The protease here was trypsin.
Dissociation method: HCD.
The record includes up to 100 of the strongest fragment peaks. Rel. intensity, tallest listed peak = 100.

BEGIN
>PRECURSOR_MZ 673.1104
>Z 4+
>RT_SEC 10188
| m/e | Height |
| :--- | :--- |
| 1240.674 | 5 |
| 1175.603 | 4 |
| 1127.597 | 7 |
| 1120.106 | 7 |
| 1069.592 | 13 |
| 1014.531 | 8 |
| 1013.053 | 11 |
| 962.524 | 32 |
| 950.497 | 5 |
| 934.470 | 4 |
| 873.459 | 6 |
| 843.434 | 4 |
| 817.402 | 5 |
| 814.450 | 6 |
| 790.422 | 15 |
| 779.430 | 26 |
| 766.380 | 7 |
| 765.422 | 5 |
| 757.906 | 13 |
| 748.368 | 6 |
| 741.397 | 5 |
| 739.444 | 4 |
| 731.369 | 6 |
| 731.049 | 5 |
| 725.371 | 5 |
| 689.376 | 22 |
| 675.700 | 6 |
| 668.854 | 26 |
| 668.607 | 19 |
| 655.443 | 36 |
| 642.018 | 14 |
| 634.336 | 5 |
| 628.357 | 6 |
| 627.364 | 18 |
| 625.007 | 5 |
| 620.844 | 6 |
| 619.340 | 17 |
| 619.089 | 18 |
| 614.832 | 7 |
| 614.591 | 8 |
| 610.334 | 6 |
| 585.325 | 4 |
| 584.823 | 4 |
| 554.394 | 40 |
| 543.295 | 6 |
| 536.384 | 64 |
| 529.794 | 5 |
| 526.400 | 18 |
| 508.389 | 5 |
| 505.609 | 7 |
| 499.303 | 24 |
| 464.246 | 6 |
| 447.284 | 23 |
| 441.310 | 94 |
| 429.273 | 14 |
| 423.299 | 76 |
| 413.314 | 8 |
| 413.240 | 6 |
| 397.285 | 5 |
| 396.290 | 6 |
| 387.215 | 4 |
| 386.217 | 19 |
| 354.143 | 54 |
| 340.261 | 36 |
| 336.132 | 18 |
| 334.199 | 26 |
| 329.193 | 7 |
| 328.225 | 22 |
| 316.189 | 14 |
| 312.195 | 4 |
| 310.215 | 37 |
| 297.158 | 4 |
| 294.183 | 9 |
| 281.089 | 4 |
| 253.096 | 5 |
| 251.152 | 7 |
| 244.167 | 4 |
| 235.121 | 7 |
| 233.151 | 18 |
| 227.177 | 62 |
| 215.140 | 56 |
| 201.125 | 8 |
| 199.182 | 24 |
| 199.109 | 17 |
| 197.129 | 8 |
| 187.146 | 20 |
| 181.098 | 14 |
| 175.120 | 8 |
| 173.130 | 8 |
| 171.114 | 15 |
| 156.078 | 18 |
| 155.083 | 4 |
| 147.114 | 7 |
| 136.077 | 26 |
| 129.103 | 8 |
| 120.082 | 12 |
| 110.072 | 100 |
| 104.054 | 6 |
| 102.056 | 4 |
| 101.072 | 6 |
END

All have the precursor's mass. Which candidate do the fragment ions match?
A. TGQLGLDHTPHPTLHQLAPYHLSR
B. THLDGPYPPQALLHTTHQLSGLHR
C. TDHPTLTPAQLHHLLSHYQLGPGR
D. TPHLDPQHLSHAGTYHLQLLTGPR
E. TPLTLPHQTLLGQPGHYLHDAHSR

Best fit: C
Matched b and y ions per candidate: 2 for A, 1 for B, 30 for C, 4 for D and 4 for E.

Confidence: firm
Assigned peaks:
175.12  y(1)
329.19  y(3)
386.22  y(4)
499.30  y(5)
627.36  y(6)
790.42  y(7)
464.25  y(8)++
1014.53  y(9)
1127.60  y(10)
1240.67  y(11)
620.84  y(11)++
689.38  y(12)++
757.91  y(13)++
505.61  y(13)+++
814.45  y(14)++
543.30  y(14)+++
962.52  y(17)++
642.02  y(17)+++
1013.05  y(18)++
675.70  y(18)+++
1069.59  y(19)++
1120.11  y(20)++
779.43  y(21)+++
584.82  y(21)++++
619.09  y(22)++++
354.14  b(3)
766.38  b(7)
934.47  b(9)
1175.60  b(11)
725.37  b(13)++
950.50  b(17)++
731.05  b(19)+++
610.33  y(6)-NH3
336.13  b(3)-H2O
748.37  b(7)-H2O
873.46  b(16)-NH3++
668.61  prec-H2O++++
668.85  prec-NH3++++
294.18  int(PTL-H2O)
297.16  int(PAQ)
312.20  int(PTL)
316.19  int(TLT)
413.24  int(PTLT)
101.07  imm(Q)
110.07  imm(H)
136.08  imm(Y)
619.34  y(22)++++ iso1